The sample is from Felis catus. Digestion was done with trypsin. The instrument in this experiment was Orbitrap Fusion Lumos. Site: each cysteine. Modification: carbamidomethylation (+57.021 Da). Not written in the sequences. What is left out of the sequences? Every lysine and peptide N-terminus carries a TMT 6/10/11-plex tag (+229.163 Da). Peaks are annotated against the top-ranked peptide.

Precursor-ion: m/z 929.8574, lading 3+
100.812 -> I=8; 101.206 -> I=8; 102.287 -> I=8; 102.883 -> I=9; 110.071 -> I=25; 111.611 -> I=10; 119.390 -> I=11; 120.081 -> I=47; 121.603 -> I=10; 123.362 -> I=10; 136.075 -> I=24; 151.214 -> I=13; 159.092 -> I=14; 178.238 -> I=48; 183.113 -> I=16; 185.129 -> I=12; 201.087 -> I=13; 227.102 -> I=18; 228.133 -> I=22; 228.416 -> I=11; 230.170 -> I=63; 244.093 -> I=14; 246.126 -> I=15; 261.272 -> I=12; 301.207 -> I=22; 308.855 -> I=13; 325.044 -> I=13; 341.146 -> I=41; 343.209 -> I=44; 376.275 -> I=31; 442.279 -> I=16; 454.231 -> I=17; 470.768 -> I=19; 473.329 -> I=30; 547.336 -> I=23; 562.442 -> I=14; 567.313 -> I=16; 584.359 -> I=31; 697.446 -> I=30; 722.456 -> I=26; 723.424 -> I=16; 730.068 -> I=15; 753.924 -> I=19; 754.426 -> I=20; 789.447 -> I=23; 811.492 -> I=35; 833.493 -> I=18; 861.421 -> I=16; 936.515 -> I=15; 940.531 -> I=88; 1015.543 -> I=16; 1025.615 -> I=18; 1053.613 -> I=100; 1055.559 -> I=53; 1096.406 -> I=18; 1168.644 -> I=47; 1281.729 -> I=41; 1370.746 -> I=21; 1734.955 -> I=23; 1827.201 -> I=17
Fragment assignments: 110.071 = imm. H | 120.081 = imm. F | 227.102 = internal PE | 228.133 = internal IN | 230.170 = tag ion | 244.093 = internal NE | 301.207 = b1 | 341.146 = internal PEN | 343.209 = y3 | 442.279 = y4 | 454.231 = internal NELP | 567.313 = internal PENIL | 584.359 = b4 | 697.446 = b5 | 811.492 = b6 | 940.531 = b7 | 1025.615 = a8 | 1053.613 = b8 | 1055.559 = y9 | 1168.644 = y10 | 1281.729 = y11 | 1734.955 = y15
Proposed sequence: APVSINELPENILLEVFTHVPAR (0.99)
PTMs: only the fixed ones
Chemical formula: C125[13C]4H208N31[15N]O36
Calculated monoisotopic mass: 2786.5534 Da
Precursor error: -1.1 ppm
Explained intensity: 56%
Cleavages seen: 11 of 22
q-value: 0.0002
Species: Felis catus